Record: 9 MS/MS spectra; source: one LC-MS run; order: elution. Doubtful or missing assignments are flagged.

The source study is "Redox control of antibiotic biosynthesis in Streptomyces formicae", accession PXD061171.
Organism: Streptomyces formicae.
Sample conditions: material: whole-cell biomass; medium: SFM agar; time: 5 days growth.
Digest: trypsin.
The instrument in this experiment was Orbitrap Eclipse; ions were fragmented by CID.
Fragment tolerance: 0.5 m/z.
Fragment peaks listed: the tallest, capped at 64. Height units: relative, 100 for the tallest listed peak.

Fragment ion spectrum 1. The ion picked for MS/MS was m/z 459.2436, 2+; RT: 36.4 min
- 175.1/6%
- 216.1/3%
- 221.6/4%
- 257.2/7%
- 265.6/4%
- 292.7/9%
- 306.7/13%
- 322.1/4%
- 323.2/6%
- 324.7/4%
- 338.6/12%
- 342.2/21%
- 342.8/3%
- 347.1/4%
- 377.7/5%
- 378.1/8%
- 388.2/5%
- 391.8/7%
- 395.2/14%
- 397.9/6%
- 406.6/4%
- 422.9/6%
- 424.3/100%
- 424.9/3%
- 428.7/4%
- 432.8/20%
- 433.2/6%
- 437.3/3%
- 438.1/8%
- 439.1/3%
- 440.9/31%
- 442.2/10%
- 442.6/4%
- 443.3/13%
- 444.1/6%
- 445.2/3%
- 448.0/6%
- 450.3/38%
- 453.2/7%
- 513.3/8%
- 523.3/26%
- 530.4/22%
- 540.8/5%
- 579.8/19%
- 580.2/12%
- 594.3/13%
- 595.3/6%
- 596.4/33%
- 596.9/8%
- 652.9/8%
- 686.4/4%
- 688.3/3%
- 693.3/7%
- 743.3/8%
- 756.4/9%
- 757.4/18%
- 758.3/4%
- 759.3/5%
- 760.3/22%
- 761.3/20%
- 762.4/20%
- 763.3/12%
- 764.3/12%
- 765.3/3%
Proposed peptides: no confident match
Measured neutral mass: 916.473 Da

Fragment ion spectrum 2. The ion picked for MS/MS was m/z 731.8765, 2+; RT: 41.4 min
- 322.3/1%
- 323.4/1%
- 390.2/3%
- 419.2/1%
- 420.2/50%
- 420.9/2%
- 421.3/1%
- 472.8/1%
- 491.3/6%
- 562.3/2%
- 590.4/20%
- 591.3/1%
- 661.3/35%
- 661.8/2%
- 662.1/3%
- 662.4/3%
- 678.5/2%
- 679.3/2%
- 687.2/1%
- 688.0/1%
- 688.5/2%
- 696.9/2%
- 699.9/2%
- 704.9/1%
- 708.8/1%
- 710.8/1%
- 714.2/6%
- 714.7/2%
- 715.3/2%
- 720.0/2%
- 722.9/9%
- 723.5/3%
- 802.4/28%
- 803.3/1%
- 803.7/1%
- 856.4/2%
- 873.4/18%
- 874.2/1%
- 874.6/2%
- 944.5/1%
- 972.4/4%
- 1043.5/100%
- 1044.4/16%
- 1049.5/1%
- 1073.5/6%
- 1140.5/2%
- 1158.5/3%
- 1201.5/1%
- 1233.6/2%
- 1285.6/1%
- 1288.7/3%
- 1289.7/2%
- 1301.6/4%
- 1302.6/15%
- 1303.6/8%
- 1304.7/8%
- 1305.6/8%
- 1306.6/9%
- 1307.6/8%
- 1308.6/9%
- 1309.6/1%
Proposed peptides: unassigned
Measured neutral mass: 1461.738 Da

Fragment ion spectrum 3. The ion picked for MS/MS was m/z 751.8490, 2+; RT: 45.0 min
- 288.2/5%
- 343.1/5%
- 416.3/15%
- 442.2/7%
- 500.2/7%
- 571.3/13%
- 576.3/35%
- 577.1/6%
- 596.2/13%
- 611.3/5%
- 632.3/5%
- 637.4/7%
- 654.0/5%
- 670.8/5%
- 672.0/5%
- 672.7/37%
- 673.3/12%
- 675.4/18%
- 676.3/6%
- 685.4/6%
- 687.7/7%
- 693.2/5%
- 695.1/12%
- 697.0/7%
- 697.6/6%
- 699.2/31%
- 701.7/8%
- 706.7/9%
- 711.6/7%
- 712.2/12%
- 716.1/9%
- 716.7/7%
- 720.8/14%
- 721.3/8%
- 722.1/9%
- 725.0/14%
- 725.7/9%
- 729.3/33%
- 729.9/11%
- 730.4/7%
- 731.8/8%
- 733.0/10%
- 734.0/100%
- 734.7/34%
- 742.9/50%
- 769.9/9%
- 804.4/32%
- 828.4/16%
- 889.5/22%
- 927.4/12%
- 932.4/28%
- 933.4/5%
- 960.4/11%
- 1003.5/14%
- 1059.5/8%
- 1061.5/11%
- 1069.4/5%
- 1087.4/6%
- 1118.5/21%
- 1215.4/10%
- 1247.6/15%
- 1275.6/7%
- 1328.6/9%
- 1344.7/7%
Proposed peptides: no peptide assigned
Measured neutral mass: 1501.683 Da

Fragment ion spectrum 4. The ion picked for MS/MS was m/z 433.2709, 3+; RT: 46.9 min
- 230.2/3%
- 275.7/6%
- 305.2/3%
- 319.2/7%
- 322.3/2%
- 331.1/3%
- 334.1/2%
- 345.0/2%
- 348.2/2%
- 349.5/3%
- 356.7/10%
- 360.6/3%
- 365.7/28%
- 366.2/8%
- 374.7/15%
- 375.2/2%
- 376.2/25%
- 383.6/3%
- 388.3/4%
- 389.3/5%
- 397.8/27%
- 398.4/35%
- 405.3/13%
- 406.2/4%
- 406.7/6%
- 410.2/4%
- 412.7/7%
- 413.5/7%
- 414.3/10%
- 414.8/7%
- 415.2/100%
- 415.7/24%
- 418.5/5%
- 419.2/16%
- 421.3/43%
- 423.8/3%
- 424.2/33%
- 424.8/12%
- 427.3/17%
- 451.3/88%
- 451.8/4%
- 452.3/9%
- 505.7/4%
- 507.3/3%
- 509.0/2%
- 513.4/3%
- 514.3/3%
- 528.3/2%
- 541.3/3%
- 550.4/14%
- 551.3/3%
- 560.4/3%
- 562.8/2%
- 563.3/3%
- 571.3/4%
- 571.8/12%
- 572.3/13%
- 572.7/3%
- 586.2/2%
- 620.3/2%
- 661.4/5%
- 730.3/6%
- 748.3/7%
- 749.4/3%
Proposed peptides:
#1 (tmtpro)-PSATSVK(tmtpro), low
#2 (tmtpro)-AVDASVK(tmtpro), very low
The fragments do not clearly separate these candidates.
Measured neutral mass: 1296.791 Da
Identified fragments (best match):
ion	m/z
b6-H2O++	415.2
y1	451.3
b6++	424.2
b5-H2O++	365.7
prec-H2O+++	427.3
b5++	374.7
y2	550.4
y5++	405.3
b5	748.3
b4	661.4
b5 iso1	749.4
b3	560.4
y2 iso1	551.3

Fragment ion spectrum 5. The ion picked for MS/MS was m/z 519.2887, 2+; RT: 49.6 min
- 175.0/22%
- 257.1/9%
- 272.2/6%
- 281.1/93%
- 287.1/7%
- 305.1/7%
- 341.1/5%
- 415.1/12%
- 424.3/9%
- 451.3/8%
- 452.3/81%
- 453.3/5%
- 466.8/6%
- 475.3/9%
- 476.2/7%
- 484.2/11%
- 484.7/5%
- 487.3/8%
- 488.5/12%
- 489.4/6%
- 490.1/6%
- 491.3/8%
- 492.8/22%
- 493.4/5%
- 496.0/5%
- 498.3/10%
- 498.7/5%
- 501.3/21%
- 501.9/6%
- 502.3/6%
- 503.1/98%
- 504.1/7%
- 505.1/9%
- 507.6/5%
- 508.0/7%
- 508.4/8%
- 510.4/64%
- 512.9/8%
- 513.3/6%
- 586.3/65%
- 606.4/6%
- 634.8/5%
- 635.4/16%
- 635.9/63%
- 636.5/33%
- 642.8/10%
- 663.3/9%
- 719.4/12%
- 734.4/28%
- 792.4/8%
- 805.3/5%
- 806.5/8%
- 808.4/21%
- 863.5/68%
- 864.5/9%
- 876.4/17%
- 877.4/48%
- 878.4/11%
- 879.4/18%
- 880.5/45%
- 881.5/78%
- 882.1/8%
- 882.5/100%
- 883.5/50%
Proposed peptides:
#1 (tmtpro)-FPGGAER, high
Measured neutral mass: 1036.563 Da
Identified fragments:
ion	m/z
b1	452.3
b6	863.5
y6	586.3
prec-H2O++	510.4
b5	734.4
y1	175.0
a4	635.4
a1	424.3
b6 iso1	864.5
b4	663.3
y2-NH3	287.1
b3	606.4
b1 iso1	453.3

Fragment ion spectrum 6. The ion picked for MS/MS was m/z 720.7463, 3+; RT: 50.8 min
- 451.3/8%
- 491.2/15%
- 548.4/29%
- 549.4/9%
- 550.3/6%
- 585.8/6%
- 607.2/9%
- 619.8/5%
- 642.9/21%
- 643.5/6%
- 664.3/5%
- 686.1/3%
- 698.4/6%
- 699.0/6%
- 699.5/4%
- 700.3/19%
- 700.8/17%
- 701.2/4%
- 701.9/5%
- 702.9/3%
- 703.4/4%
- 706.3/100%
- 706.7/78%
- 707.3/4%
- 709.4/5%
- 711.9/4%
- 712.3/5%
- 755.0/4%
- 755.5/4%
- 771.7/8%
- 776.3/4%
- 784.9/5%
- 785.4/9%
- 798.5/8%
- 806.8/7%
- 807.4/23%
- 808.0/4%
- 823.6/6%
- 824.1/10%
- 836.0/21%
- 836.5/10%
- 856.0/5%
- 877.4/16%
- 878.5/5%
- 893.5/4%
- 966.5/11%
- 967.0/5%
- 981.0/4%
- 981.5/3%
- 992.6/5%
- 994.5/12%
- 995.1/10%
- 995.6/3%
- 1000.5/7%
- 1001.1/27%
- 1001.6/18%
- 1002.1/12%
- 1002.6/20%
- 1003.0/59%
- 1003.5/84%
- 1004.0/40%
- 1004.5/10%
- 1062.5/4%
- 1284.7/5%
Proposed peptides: not identified
Measured neutral mass: 2159.217 Da

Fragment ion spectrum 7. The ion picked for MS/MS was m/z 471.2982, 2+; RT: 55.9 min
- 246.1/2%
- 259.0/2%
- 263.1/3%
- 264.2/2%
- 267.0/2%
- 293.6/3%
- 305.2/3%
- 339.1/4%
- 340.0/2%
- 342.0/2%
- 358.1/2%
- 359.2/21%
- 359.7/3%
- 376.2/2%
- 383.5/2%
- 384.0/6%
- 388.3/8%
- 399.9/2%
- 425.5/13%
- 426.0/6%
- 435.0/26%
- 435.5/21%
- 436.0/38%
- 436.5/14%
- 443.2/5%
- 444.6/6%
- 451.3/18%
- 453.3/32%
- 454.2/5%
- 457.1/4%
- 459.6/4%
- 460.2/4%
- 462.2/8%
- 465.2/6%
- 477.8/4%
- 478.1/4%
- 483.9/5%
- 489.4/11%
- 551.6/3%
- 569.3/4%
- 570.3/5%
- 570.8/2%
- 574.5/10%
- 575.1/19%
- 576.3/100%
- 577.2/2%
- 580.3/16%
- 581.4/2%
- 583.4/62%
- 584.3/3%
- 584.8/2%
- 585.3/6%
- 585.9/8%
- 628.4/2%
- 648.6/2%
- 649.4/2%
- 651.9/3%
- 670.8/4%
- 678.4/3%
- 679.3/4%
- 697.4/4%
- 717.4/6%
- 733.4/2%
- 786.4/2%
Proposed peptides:
#1 (ac)-ITIGRLAR, very low
Measured neutral mass: 940.582 Da
Identified fragments:
ion	m/z
b5	583.4
y3	359.2
prec-H2O++	462.2
b5 iso1	584.3
b6-H2O	678.4
y2	246.1

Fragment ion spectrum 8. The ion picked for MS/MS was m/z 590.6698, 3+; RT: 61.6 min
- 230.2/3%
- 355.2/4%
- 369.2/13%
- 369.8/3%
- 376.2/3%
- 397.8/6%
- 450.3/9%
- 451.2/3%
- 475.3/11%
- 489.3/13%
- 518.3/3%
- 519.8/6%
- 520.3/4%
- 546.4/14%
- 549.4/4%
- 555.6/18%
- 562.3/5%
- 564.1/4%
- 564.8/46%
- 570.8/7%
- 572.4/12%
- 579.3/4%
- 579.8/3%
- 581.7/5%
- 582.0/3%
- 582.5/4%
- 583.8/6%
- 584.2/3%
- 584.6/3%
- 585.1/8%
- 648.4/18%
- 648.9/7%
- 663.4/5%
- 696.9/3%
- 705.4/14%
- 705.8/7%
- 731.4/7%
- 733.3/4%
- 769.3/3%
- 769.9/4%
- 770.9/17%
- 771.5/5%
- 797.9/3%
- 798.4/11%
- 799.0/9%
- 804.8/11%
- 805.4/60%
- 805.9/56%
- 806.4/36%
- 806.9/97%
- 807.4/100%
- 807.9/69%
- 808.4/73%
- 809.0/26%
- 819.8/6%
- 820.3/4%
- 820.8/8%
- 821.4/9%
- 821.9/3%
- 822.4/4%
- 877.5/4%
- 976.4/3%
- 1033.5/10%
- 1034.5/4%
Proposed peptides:
#1 (tmtpro)-K(tmtpro)GPFQENWR, high
Measured neutral mass: 1768.988 Da
Identified fragments:
ion	m/z
b6++	648.4
b7++	705.4
b1++	369.2
b8++	798.4
y3	475.3
y8	1033.5
b5++	583.8
y8 iso1	1034.5
y7	976.4

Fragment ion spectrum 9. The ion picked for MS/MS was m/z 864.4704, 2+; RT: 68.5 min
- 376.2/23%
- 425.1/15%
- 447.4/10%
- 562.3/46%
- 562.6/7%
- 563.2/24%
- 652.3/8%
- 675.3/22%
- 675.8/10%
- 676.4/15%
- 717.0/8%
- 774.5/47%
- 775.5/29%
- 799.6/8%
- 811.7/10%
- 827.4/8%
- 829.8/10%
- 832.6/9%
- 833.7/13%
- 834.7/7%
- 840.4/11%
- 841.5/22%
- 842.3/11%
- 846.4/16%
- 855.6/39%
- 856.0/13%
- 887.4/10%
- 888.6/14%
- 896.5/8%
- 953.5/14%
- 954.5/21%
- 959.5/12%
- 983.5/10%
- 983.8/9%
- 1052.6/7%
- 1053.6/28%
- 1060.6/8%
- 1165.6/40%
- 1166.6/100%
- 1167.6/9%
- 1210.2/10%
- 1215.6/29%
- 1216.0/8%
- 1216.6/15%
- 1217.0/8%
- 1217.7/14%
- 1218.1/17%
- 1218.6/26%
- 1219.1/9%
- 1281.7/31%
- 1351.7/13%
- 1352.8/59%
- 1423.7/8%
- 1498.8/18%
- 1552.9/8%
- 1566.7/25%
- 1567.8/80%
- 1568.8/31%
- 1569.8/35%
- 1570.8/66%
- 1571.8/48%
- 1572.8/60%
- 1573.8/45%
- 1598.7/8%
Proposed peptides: unidentified
Measured neutral mass: 1726.926 Da